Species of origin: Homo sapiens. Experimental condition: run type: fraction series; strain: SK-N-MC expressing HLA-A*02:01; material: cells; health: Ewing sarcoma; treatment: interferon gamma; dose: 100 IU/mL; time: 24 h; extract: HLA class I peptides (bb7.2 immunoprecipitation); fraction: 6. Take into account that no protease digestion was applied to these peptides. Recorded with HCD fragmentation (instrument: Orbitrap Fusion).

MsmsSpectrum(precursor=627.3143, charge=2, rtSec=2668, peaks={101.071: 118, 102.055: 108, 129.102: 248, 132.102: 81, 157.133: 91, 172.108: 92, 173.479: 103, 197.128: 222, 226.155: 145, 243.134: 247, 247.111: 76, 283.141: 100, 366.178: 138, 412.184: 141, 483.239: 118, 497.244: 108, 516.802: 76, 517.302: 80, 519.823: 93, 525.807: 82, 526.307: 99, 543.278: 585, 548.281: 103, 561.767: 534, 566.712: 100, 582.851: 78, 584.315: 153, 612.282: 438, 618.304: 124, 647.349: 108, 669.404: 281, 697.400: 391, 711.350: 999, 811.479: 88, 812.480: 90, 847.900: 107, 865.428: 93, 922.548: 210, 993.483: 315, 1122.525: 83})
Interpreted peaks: 101.071 [imm(Q)], 102.055 [imm(E)], 132.102 [y1+], 197.128 [internal VP], 243.134 [y2-H2O+], 247.111 [b2+], 283.141 [internal PGQ], 366.178 [internal VHE], 412.184 [internal PGQE], 483.239 [b4+], 497.244 [b9++], 543.278 [y5+], 548.281 [b5-CH4SO+], 561.767 [b10++], 612.282 [b5+], 618.304 [precursor-H2O++], 647.349 [b6-CH4SO+], 711.350 [b6+], 865.428 [b8+], 993.483 [b9+], 1122.525 [b10+]
Peptide: VM(ox)VHEVPGQEI
Probability: 99%
Modifications: oxidation on M2
Elemental formula: C54H88N14O18S
Calculated mass: 1252.6122 Da
Mass error: +1.5 ppm
Intensity explained: 65%
Protein match: Extended synaptotagmin-1 (ESYT1, Q9BSJ8)
Protein positions: 388-398